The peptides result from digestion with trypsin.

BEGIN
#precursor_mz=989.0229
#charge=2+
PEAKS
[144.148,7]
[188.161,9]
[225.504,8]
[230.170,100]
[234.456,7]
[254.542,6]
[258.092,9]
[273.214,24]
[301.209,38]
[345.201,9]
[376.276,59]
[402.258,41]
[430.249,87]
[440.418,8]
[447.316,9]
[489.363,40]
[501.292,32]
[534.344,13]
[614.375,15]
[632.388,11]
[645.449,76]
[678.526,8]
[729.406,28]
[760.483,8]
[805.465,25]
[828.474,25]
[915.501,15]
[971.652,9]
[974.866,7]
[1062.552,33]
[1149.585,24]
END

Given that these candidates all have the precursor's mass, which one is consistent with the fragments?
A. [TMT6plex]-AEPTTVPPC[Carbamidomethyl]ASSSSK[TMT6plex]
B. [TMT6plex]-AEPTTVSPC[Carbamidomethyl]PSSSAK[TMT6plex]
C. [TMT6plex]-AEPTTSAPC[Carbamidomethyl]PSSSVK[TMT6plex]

B

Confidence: almost certain, 99%
Peak identities:
- tag ion, 230.170
- internal PC[Carbamidomethyl], 258.092
- a1, 273.214
- b1, 301.209
- y1, 376.276
- a2, 402.258
- b2, 430.249
- y2, 447.316
- y3, 534.344
- b5, 729.406
- y6, 805.465
- b6, 828.474
- b7, 915.501
- y8, 1062.552
- y9, 1149.585